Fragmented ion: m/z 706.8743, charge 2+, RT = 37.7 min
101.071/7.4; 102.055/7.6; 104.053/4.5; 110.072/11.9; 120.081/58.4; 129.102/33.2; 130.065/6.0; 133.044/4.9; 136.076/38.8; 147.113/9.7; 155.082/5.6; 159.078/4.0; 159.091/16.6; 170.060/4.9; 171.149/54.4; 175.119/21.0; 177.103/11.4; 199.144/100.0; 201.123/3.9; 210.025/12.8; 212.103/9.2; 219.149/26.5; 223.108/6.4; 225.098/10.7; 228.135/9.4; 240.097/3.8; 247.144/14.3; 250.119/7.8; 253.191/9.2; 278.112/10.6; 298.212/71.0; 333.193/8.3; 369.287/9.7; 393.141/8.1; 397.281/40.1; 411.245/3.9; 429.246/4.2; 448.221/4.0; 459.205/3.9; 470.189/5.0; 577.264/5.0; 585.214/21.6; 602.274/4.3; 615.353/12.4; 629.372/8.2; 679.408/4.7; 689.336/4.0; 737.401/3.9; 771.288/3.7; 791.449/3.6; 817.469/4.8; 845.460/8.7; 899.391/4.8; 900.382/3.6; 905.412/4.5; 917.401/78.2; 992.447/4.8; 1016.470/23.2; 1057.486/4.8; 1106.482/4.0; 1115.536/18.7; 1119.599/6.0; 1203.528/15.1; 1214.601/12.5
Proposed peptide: VVVVVPNEEDWK
Chance of being right: 99%
Chemical formula: C65H101N15O20
Error: -0.5 ppm
Backbone bonds with an ion: 8 of 11
From protein: Heterogeneous nuclear ribonucleoprotein U-like protein 2 (HNRNPUL2, Q1KMD3)
Stretches of unproven order: P6-E8
Peak assignments: 199.144 b2, 917.401 y7, 298.212 b3, 171.149 a2, 397.281 b4, 129.102 y1-H2O, 1016.470 y8, 585.214 PNEED internal, 1115.536 y9, 159.091 immonium W, 1214.601 y10, 147.113 y1, 369.287 a4, 212.103 PN internal, 333.193 y2, 102.055 immonium E, 470.189 PNEE internal, 577.264 y4, 899.391 y7-H2O, 448.221 y3, 459.205 y7++, 900.382 y7-NH3
Probable second peptide in the scan: FVINYDYPNSSEDYVHR (3+), giving 175.119 y1, 247.144 b2, 411.245 y3, 689.336 y5, 905.412 y7, 992.447 y8, 1106.482 y9

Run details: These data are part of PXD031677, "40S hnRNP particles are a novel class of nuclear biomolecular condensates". This one is from Homo sapiens. Protease used: trypsin.